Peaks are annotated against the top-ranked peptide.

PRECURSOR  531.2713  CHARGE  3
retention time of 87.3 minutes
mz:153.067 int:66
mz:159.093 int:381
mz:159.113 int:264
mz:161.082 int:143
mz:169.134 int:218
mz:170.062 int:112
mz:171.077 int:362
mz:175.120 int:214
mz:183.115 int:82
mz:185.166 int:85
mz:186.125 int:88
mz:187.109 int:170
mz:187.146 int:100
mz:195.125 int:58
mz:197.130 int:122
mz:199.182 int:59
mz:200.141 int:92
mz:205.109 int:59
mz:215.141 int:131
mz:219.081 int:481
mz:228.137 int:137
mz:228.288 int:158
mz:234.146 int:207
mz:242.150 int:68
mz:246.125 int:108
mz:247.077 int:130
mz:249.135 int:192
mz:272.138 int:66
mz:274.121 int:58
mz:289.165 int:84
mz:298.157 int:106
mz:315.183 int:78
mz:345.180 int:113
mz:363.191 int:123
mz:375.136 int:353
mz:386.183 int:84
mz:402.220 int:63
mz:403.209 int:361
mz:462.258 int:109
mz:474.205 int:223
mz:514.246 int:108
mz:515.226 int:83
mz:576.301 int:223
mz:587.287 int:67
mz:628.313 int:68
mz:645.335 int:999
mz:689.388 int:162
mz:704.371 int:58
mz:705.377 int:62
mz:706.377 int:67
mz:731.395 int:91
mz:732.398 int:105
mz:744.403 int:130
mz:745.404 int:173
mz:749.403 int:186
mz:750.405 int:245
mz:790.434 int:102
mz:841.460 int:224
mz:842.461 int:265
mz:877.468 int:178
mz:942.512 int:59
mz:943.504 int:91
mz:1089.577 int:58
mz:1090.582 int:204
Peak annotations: a2 = 219.081 | y2 = 234.146 | b2 = 247.077 | y3-H2O = 345.180 | y3 = 363.191 | b3 = 375.136 | y4 = 462.258 | b4 = 474.205 | y5 = 576.301 | b5 = 587.287 | y6 = 689.388 | y7 = 790.434 | y8 = 877.468
Possible peptides:
  DMQVLQSTLNVESK, 0.90
Chemical formula: C66H114N18O25S
Precursor error: -0.2 ppm
Matched intensity: 24%
Bonds covered: 11 of 13
Order not fixed by the main ion series: D1-M2, S13-K14
Looks chimeric with: VSWKFTPVLENNR (3+, m/z 530.62): y1 = 175.120 | b2 = 187.109 | y2 = 289.165 | y3 = 403.209 | y5 = 645.335 | y6 = 744.403 | b6 = 749.403 | y7 = 841.460 | y8 = 942.512 | y9 = 1089.577

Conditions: Sample organism: Bombyx mori. Recorded for this sample: material: whole animal; time: egg, freshly laid (white); stage: egg. The peptides come from proteins digested with trypsin. Fragmentation: HCD; instrument: Orbitrap Exploris 480.